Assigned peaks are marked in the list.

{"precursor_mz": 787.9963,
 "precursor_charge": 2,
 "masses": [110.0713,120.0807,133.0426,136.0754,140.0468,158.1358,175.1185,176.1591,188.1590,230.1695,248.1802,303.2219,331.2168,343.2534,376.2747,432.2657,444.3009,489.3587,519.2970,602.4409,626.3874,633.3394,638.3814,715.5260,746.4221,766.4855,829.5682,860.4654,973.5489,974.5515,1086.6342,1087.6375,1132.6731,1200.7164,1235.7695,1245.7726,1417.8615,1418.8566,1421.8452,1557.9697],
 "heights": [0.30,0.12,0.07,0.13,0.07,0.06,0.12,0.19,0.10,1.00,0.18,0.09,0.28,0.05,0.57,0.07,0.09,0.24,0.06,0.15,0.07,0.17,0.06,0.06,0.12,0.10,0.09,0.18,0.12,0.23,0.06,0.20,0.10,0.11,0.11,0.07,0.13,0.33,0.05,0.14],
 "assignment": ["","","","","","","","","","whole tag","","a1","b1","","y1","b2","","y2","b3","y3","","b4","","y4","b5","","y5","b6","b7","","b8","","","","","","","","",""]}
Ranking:
1. (+229.16)-TTSNINIIIK(+229.16) [99%]
Modified residues: a TMT 6/10/11-plex tag on the N-terminus and a TMT 6/10/11-plex tag on K10 | Formula: C65[13C]8H129N15[15N]2O20 | Monoisotopic mass: 1573.9809 Da | Mass error: -1.8 ppm | Intensity explained: 50% | Backbone bonds with an ion: 9 of 9

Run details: Taxon: Nematostella vectensis. Experimental condition: material: decellularized mesoglea (extracellular matrix). The peptides result from digestion with trypsin. Instrument | Q Exactive.